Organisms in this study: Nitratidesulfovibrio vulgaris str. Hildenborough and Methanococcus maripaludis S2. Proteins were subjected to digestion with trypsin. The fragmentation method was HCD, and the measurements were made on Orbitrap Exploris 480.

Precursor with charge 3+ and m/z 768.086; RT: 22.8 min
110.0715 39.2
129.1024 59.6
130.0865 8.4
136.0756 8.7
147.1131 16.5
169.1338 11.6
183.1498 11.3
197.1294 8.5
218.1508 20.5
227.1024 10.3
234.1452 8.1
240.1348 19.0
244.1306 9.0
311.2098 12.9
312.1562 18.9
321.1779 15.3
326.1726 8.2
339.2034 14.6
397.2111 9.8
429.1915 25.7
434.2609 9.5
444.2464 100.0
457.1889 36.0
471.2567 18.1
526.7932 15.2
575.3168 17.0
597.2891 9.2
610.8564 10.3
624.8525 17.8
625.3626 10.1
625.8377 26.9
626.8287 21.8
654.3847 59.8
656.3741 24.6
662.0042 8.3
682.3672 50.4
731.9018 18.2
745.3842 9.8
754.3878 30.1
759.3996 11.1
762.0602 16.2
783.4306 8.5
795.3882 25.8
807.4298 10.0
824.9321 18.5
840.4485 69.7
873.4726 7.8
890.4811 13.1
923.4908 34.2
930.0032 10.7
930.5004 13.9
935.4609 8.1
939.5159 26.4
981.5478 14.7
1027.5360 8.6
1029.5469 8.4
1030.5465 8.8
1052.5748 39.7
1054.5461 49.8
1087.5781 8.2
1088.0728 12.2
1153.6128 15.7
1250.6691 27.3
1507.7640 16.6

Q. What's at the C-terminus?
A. It is lysine (K).

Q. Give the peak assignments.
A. y1 +K (147.1131); y2 +A (218.1508); y4 +PE (444.2464); y6 +PI (654.3847); y7 +E (783.4306); y8 +G (840.4485); y9 +V (939.5159); y10 +D (1054.5461); y11 +V (1153.6128); y12 +P (1250.6691); y12²⁺ (625.8377); y21²⁺ (1087.5781); b2 +KD (244.1306); b4 +QV (471.2567); b6 +GK (656.3741); b9 +PLD (981.5478); b10 +A (1052.5748); b10²⁺ (526.7932); b11²⁺ +P (575.3168); b12²⁺ +V (624.8525); b13²⁺ +D (682.3672); b14²⁺ +V (731.9018); b16²⁺ +GE (824.9321); b18²⁺ +PI (930.0032); y1-H2O (129.1024); y1-NH3 (130.0865); b2-NH3 (227.1024); int PV-CO (169.1338); int PV (197.1294); int PVD (312.1562); int PLD (326.1726); int PLDA (397.2111); int PVDVGE (597.2891); b18²⁺ isotope (930.5004); y21²⁺ isotope (1088.0728)

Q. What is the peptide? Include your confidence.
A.
1. KDQVGKPLDAPVDVGEPIPEAK (0.99)